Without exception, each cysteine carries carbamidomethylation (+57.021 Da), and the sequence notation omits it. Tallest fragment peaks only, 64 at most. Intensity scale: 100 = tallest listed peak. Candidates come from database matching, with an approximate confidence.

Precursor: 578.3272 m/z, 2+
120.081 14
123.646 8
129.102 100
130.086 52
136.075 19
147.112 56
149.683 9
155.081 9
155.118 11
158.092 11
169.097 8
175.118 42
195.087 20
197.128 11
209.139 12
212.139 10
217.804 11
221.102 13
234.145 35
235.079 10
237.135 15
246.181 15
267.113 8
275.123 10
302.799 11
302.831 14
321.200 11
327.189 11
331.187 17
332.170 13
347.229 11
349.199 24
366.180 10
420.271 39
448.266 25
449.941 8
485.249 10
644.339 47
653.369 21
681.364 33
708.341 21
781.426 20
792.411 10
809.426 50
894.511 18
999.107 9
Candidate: AQREPVQISK
ID confidence: 99%
Modified residues: none
Elemental formula: C49H86N16O16
Species: Proteus mirabilis
Precursor neutral mass: 1154.640 Da
Fragment ions: 129.102 (y1-H2O), 130.086 (y1-NH3), 147.112 (y1), 234.145 (y2), 347.229 (y3), 485.249 (b4), 653.369 (a6), 681.364 (b6), 781.426 (a7), 792.411 (b7-NH3), 809.426 (b7)

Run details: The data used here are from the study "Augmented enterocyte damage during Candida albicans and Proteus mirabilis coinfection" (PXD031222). Species in the dataset: Candida albicans and Proteus mirabilis HI4320. Experimental condition: strain: HI4320; medium: KBM cell culture medium; treatment: none (unconditioned medium); time: 5 h. Protease used: trypsin. Data acquired on Q Exactive HF.